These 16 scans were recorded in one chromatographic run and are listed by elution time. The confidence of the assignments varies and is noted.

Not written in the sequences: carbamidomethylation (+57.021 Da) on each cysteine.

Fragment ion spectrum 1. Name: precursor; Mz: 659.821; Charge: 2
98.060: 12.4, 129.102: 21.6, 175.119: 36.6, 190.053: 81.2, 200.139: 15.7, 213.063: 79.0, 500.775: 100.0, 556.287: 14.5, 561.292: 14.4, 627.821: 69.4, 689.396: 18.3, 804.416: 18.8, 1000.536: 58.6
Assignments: 175.119 -> y1; 561.292 -> y4; 689.396 -> y5; 804.416 -> y6; 1000.536 -> y8; 500.775 -> y8²⁺; 190.053 -> b1; 556.287 -> y9-H2O²⁺; 627.821 -> parent-CH4SO²⁺
ID: [+42.0106]-M[+15.9949]EPVDKEKER
Conf.: near certain, 99%

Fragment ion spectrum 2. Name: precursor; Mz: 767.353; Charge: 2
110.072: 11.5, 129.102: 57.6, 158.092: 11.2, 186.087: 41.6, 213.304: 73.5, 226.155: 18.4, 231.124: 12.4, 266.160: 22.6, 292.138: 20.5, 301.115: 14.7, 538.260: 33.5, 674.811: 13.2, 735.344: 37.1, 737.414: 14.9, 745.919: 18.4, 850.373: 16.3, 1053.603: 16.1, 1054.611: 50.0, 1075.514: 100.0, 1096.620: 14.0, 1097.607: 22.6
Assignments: 735.344 -> y6; 850.373 -> y7; 1075.514 -> y9; 538.260 -> y9²⁺; 674.811 -> y12²⁺; 186.087 -> b2; 301.115 -> b3; 158.092 -> a2; 226.155 -> int(PK)
ID: NADSAPKDTPTTCR
Conf.: very likely, 90%

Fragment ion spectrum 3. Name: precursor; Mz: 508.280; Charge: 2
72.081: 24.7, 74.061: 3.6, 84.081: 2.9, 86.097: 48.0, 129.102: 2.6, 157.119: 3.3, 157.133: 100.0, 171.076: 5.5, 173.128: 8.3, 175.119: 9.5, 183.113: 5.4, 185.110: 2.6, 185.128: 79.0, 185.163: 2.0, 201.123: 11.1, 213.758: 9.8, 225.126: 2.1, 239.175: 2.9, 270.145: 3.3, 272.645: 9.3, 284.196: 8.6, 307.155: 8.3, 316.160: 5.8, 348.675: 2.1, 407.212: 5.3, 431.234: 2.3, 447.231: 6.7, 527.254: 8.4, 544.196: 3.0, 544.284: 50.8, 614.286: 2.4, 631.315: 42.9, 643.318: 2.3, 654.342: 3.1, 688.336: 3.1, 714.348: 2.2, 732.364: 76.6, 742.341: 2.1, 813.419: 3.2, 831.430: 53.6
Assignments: 175.119 -> y1; 447.231 -> y4; 544.284 -> y5; 272.645 -> y5²⁺; 631.315 -> y6; 316.160 -> y6²⁺; 732.364 -> y7; 831.430 -> y8; 185.128 -> b2; 284.196 -> b3; 527.254 -> y5-NH3; 614.286 -> y6-NH3; 307.155 -> y6-H2O²⁺; 714.348 -> y7-H2O; 813.419 -> y8-H2O; 407.212 -> y8-H2O²⁺; 157.133 -> a2; 173.128 -> int(VT-CO); 183.113 -> int(VT-H2O); 201.123 -> int(VT); 72.081 -> Imm-V; 74.061 -> Imm-T; 86.097 -> Imm-L/I
ID: AIVTSPSGQR
Conf.: near certain, 99%

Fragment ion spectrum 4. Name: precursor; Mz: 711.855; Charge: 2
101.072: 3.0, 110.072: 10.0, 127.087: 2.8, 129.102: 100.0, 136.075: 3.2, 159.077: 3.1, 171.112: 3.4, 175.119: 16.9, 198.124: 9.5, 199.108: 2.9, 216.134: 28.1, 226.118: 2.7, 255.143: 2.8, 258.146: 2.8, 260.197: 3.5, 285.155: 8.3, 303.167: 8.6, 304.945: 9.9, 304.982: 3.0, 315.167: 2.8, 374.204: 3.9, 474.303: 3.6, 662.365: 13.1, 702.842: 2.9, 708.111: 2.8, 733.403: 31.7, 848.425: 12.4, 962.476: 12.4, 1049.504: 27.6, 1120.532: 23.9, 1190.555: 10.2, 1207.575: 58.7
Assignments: 175.119 -> y1; 474.303 -> y4; 662.365 -> y6; 733.403 -> y7; 848.425 -> y8; 962.476 -> y9; 1049.504 -> y10; 1120.532 -> y11; 1207.575 -> y12; 216.134 -> b2; 303.167 -> b3; 374.204 -> b4; 1190.555 -> y12-NH3; 198.124 -> b2-H2O; 199.108 -> b2-NH3; 285.155 -> b3-H2O; 702.842 -> parent-H2O²⁺; 159.077 -> int(SA)
ID: SKSASNDAGMSIVR
Conf.: near certain, 99%

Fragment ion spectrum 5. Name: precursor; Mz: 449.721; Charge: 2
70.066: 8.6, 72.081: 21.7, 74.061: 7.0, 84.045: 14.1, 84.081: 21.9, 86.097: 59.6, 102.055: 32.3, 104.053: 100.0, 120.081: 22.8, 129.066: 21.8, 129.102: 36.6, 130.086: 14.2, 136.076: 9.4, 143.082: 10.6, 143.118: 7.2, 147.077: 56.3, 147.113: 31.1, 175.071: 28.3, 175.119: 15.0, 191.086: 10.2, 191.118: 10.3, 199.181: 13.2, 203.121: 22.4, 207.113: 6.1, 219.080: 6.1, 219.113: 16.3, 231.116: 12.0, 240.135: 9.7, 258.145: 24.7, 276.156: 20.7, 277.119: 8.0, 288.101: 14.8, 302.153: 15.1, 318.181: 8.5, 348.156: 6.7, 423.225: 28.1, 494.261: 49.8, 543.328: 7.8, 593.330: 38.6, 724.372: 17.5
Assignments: 147.113 -> y1; 276.156 -> y2; 423.225 -> y3; 494.261 -> y4; 593.330 -> y5; 724.372 -> y6; 175.071 -> b2; 129.102 -> y1-H2O; 130.086 -> y1-NH3; 258.145 -> y2-H2O; 288.101 -> b3-H2O; 147.077 -> a2; 191.086 -> int(SM-CO); 191.118 -> int(AF-CO); 203.121 -> int(MV-CO); 219.080 -> int(SM); 219.113 -> int(AF); 231.116 -> int(MV); 277.119 -> int(FE); 302.153 -> int(MVA); 318.181 -> int(VAF); 348.156 -> int(AFE); 72.081 -> Imm-V; 84.045 -> Imm-E-H2O; 84.081 -> Imm-K-NH3; 102.055 -> Imm-E; 104.053 -> Imm-M; 120.081 -> Imm-F
ID: SSMVAFEK
Conf.: near certain, 99%

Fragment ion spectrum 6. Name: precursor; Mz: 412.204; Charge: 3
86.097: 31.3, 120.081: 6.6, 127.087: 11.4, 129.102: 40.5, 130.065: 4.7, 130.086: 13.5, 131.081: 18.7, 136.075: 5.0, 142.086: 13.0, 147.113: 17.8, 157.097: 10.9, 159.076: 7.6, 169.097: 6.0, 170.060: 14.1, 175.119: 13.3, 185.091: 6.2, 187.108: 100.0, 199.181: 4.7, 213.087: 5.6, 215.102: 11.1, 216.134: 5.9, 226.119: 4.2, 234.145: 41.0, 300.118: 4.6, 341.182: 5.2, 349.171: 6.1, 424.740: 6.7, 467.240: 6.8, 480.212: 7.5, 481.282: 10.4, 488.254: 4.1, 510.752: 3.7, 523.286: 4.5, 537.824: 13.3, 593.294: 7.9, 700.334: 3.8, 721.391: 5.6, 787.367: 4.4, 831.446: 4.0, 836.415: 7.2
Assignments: 147.113 -> y1; 234.145 -> y2; 349.171 -> y3; 480.212 -> y4; 593.294 -> y5; 721.391 -> y6; 836.415 -> y7; 467.240 -> y8²⁺; 510.752 -> y9²⁺; 215.102 -> b2; 129.102 -> y1-H2O; 130.086 -> y1-NH3; 216.134 -> y2-H2O; 187.108 -> a2; 157.097 -> int(SP-CO); 185.091 -> int(SP); 213.087 -> int(PD); 300.118 -> int(SPD); 341.182 -> int(PDK); 488.254 -> int(DKLM); 700.334 -> int(PDKLMD); 86.097 -> Imm-L/I
ID: DVSPDKLMDSK
Conf.: near certain, 99%

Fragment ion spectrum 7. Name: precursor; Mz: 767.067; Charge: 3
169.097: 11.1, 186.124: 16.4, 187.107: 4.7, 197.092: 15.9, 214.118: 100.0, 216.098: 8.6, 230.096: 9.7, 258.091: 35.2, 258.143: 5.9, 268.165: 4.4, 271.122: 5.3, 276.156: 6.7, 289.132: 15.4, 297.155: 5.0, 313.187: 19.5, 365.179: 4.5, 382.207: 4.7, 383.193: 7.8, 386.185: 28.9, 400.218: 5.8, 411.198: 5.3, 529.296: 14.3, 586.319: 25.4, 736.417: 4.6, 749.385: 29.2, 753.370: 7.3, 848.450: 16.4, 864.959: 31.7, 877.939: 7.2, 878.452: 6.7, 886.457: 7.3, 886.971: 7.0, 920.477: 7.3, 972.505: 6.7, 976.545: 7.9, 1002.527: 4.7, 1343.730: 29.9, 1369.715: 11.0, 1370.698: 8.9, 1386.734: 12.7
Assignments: 1343.730 -> y11; 736.417 -> y12²⁺; 864.959 -> y14²⁺; 848.450 -> b14²⁺; 920.477 -> y15-H2O²⁺
ID: EQALEEQKLKEQQLAEQTR
Conf.: toss-up, 60%

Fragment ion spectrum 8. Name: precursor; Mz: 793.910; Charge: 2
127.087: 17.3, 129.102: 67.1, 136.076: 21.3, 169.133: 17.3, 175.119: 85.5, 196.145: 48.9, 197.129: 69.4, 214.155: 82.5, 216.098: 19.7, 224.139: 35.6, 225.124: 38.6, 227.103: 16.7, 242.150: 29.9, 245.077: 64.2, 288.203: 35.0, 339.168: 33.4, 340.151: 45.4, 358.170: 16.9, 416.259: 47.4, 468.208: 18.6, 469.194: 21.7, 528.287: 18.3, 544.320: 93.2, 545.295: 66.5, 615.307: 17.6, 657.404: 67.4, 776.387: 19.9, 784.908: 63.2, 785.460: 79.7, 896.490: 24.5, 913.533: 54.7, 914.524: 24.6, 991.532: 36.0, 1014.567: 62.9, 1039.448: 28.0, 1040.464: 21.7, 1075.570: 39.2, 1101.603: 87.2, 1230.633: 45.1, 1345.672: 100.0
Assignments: 175.119 -> y1; 288.203 -> y2; 416.259 -> y3; 544.320 -> y4; 657.404 -> y5; 785.460 -> y6; 1014.567 -> y8; 1101.603 -> y9; 1345.672 -> y11; 242.150 -> b2; 896.490 -> y7-NH3; 224.139 -> b2-H2O; 225.124 -> b2-NH3; 339.168 -> b3-H2O; 340.151 -> b3-NH3; 468.208 -> b4-H2O; 469.194 -> b4-NH3; 214.155 -> a2; 784.908 -> parent-H2O²⁺; 245.077 -> int(DE); 358.170 -> int(TQQ)
ID: QLDESTQQIQQLR
Conf.: near certain, 99%

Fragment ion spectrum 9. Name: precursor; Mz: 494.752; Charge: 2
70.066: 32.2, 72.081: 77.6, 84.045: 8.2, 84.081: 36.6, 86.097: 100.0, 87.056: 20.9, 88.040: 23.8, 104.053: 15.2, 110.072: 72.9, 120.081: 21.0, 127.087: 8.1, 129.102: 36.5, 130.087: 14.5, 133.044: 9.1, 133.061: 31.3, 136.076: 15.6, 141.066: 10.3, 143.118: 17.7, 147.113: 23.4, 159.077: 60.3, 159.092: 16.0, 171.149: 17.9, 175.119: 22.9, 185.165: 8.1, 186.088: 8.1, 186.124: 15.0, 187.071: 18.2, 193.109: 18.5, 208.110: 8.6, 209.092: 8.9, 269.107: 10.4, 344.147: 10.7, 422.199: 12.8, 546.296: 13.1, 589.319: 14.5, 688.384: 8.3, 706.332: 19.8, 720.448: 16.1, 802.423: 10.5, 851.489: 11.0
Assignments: 147.113 -> y1; 589.319 -> y5; 688.384 -> y6; 802.423 -> y7; 187.071 -> b2; 129.102 -> y1-H2O; 130.087 -> y1-NH3; 88.040 -> a1; 159.077 -> a2; 344.147 -> int(DDL); 72.081 -> Imm-V; 84.081 -> Imm-K-NH3; 86.097 -> Imm-L/I; 87.056 -> Imm-N
ID: DANVDDLVK
Conf.: near certain, 99%

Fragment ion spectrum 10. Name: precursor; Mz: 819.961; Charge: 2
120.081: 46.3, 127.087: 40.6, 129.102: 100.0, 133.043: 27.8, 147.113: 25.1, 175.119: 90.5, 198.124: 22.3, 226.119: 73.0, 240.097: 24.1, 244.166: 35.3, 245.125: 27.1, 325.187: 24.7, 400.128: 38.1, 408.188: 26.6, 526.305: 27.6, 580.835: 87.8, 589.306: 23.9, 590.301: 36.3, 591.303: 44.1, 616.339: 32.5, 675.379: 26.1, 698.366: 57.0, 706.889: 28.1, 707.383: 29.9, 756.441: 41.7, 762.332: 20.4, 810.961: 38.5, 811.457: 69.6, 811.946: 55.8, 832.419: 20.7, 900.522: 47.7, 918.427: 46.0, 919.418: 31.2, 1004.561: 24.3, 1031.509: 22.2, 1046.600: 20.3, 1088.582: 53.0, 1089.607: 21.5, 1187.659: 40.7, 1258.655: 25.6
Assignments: 175.119 -> y1; 1004.561 -> y9; 580.835 -> y10²⁺; 706.889 -> y12²⁺; 1046.600 -> b9; 245.125 -> y2-NH3; 1258.655 -> y11-NH3; 698.366 -> y12-NH3²⁺; 810.961 -> parent-H2O²⁺; 811.457 -> parent-NH3²⁺
ID: ILHDRNAILMSLSR
Conf.: very likely, 90%

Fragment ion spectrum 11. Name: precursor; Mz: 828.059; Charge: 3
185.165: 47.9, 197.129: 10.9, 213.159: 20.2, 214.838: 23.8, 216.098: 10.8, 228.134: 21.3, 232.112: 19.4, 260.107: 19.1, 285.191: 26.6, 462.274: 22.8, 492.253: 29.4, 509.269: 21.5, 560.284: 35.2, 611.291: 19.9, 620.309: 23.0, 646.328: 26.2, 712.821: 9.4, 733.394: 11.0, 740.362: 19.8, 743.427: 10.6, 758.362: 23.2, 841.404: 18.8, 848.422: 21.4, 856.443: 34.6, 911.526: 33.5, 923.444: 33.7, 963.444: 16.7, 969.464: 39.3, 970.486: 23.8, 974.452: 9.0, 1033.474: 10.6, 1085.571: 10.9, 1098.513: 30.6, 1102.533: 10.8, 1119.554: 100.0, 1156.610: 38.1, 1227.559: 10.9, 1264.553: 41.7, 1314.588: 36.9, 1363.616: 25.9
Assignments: 509.269 -> y4; 646.328 -> y5; 923.444 -> y7; 1119.554 -> y9; 560.284 -> y9²⁺; 492.253 -> b5; 620.309 -> b6; 733.394 -> b7; 848.422 -> b8; 963.444 -> b9; 1264.553 -> b12; 1363.616 -> b13; 1102.533 -> y9-NH3; 611.291 -> int(PVNYH); 758.362 -> int(PVNYHF)
ID: GPSHIQLDDGEDVPVNYHFNTK
Conf.: very likely, 90%

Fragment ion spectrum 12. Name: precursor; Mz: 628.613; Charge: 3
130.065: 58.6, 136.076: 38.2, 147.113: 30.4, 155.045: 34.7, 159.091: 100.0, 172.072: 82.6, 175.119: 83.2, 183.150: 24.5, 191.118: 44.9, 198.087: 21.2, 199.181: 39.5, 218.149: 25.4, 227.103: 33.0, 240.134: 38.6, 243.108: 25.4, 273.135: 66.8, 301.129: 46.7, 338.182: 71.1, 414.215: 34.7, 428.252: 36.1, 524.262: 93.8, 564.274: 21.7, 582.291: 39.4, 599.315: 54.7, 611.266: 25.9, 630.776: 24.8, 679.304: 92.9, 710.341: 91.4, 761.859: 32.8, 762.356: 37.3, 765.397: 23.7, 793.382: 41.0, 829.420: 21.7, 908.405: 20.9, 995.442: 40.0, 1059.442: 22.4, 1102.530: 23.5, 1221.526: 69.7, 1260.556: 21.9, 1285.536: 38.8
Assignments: 175.119 -> y1; 338.182 -> y2; 524.262 -> y3; 710.341 -> y4; 1059.442 -> y7; 1285.536 -> y9; 172.072 -> b2; 243.108 -> b3; 599.315 -> b6; 793.382 -> y5-CH4SO; 908.405 -> y6-CH4SO; 995.442 -> y7-CH4SO; 1221.526 -> y9-CH4SO; 155.045 -> b2-NH3; 582.291 -> b6-NH3; 227.103 -> int(PE); 428.252 -> int(AEKV); 136.076 -> Imm-Y; 159.091 -> Imm-W
ID: GNAEKVPESDM[+15.9949]WWYR
Conf.: very likely, 90%

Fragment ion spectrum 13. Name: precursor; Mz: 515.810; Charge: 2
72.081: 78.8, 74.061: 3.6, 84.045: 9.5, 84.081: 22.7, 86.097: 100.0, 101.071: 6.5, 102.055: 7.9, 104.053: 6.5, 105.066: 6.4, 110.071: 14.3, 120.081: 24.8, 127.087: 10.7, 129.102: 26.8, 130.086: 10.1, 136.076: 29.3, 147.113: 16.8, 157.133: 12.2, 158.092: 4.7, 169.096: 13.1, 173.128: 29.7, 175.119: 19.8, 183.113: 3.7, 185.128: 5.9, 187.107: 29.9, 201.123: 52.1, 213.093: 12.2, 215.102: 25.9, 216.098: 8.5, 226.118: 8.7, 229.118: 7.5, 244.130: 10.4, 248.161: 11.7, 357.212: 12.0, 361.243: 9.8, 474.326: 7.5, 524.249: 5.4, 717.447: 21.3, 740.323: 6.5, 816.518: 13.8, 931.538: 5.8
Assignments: 147.113 -> y1; 248.161 -> y2; 361.243 -> y3; 474.326 -> y4; 717.447 -> y7; 816.518 -> y8; 931.538 -> y9; 215.102 -> b2; 129.102 -> y1-H2O; 130.086 -> y1-NH3; 187.107 -> a2; 226.118 -> int(VGS-H2O); 244.130 -> int(VGS); 357.212 -> int(GSVI); 72.081 -> Imm-V; 74.061 -> Imm-T; 84.081 -> Imm-K-NH3; 86.097 -> Imm-L/I
ID: VDVGSVIITK
Conf.: near certain, 99%

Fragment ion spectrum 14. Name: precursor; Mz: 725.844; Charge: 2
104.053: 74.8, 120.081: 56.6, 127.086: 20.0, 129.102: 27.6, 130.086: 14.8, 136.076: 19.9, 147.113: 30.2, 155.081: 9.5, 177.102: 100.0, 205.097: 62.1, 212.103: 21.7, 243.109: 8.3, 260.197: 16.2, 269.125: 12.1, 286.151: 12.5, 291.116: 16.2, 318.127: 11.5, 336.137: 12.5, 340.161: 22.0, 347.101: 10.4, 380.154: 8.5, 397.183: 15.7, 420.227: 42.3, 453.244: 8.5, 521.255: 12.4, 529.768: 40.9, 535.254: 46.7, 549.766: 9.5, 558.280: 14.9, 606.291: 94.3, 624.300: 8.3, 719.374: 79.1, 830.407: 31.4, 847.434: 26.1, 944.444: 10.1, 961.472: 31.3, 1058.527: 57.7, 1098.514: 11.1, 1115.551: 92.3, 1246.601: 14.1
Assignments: 147.113 -> y1; 260.197 -> y2; 420.227 -> y3; 535.254 -> y4; 606.291 -> y5; 719.374 -> y6; 847.434 -> y7; 961.472 -> y8; 1058.527 -> y9; 529.768 -> y9²⁺; 1115.551 -> y10; 558.280 -> y10²⁺; 1246.601 -> y11; 205.097 -> b2; 336.137 -> b3; 129.102 -> y1-H2O; 130.086 -> y1-NH3; 830.407 -> y7-NH3; 944.444 -> y8-NH3; 521.255 -> y9-NH3²⁺; 1098.514 -> y10-NH3; 549.766 -> y10-NH3²⁺; 318.127 -> b3-H2O; 177.102 -> a2; 127.086 -> int(GP-CO); 155.081 -> int(GP); 212.103 -> int(PN); 243.109 -> int(NQ); 269.125 -> int(GPN); 340.161 -> int(PNQ); 347.101 -> int(ADC); 397.183 -> int(GPNQ); 453.244 -> int(PNQL); 104.053 -> Imm-M; 120.081 -> Imm-F
ID: GFMGPNQLADCLK
Conf.: near certain, 99%

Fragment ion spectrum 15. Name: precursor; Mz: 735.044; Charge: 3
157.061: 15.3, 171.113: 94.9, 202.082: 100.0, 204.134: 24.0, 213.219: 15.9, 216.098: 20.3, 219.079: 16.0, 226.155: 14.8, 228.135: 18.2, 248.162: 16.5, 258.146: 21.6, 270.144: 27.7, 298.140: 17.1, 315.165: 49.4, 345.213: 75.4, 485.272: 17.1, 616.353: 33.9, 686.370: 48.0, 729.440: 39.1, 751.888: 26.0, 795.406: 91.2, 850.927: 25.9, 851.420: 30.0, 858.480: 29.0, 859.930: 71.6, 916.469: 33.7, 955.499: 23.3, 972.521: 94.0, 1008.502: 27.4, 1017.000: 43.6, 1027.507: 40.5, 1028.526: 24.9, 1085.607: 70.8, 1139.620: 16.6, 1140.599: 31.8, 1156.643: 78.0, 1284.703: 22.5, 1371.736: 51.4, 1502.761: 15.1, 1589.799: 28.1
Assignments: 204.134 -> y2; 616.353 -> y5; 729.440 -> y6; 858.480 -> y7; 972.521 -> y8; 1085.607 -> y9; 1156.643 -> y10; 1284.703 -> y11; 1371.736 -> y12; 686.370 -> y12²⁺; 1502.761 -> y13; 751.888 -> y13²⁺; 1589.799 -> y14; 795.406 -> y14²⁺; 859.930 -> y15²⁺; 916.469 -> y16²⁺; 1017.000 -> y18²⁺; 171.113 -> b2; 258.146 -> b3; 485.272 -> b5; 315.165 -> y3-NH3; 955.499 -> y8-NH3; 1139.620 -> y10-NH3; 850.927 -> y15-H2O²⁺; 851.420 -> y15-NH3²⁺; 1008.502 -> y18-NH3²⁺; 202.082 -> int(SN); 216.098 -> int(SQ); 219.079 -> int(SM); 228.135 -> int(NL)
ID: AVSNLESMSQALNELRQQGK
Conf.: near certain, 99%

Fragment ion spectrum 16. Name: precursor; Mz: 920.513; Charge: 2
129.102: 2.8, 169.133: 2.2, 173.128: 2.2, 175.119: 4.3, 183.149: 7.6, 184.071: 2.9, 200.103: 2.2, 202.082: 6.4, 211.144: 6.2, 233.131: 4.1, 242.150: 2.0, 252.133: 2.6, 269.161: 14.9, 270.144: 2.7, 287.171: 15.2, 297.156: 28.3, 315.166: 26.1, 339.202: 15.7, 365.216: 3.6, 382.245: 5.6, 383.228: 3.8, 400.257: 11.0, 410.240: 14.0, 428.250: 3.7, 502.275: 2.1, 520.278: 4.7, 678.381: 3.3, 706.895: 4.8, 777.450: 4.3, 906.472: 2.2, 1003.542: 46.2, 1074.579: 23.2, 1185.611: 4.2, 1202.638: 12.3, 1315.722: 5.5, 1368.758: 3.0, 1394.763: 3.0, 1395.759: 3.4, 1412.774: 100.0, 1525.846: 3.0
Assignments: 175.119 -> y1; 678.381 -> y6; 777.450 -> y7; 1003.542 -> y9; 502.275 -> y9²⁺; 1074.579 -> y10; 1202.638 -> y11; 1315.722 -> y12; 1412.774 -> y13; 706.895 -> y13²⁺; 1525.846 -> y14; 202.082 -> b3; 315.166 -> b4; 428.250 -> b5; 1185.611 -> y11-NH3; 1394.763 -> y13-H2O; 1395.759 -> y13-NH3; 184.071 -> b3-H2O; 297.156 -> b4-H2O; 410.240 -> b5-H2O; 287.171 -> a4; 400.257 -> a5; 183.149 -> int(IP-CO); 200.103 -> int(QA); 211.144 -> int(IP); 242.150 -> int(LQ); 339.202 -> int(PLQ)
ID: GGSIIPLQAPEVTTTLSR
Conf.: near certain, 99%

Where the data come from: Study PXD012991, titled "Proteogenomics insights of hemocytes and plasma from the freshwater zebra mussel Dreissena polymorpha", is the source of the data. Derived from Dreissena polymorpha. enzyme=trypsin. Data were collected on Q Exactive.